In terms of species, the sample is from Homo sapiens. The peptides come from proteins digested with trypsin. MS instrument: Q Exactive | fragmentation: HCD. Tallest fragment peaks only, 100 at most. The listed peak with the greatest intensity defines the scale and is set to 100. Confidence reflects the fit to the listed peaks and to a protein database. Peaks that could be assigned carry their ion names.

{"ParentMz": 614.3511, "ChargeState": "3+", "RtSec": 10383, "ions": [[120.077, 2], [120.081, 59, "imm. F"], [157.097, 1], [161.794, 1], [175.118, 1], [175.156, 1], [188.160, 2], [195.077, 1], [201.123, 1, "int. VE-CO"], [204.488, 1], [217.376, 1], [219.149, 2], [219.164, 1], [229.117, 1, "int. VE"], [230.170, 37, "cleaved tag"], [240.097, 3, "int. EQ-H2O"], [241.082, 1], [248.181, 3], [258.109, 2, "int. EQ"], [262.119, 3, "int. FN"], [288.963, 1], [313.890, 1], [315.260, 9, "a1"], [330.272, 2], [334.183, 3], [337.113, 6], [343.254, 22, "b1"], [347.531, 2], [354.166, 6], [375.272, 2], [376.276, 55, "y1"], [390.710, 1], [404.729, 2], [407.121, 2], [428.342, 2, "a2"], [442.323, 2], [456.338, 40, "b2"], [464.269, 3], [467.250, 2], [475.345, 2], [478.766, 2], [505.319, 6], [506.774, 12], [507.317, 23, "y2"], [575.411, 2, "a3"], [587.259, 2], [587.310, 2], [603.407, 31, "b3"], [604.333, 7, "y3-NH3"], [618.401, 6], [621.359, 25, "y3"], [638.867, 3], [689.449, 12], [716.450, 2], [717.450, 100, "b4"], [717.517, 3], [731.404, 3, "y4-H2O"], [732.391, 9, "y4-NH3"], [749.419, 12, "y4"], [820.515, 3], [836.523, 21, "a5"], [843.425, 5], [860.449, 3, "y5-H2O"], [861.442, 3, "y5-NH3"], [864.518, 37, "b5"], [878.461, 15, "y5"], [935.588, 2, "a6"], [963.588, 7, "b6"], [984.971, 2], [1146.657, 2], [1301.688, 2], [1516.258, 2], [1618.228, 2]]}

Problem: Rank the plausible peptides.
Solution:
#1 [TMT6plex]-LLFNFVEQNMK[TMT6plex]	99%

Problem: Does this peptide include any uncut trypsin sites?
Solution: Count: 0.

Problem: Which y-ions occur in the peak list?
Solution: y1, y2, y3, y4 and y5.